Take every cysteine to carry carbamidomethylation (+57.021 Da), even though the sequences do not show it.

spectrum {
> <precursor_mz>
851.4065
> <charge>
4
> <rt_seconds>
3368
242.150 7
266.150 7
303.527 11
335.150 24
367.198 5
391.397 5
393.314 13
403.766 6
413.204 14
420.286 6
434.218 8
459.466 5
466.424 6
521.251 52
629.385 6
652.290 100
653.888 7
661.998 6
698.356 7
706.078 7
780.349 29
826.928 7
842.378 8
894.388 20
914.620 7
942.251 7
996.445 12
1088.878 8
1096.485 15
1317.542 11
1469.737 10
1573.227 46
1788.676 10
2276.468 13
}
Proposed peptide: SLPSVETLGCTSVICSDKTGTLTTNQMSVCR
Estimated confidence: tentative, 60%
Measured neutral mass: 3401.597 Da
Assignments:
652.290: y5
521.251: y4
780.349: y6
335.150: y2
894.388: y7
1096.485: y9
413.204: int PSVE
434.218: y3
367.198: b4-H2O

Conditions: The sample was taken from Schistosoma mansoni. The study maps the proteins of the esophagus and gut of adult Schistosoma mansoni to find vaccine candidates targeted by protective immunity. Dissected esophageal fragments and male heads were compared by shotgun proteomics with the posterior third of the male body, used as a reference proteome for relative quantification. Experimental condition: material: esophageal fragment; time: adult, 45 days after mouse infection. The digestion used trypsin.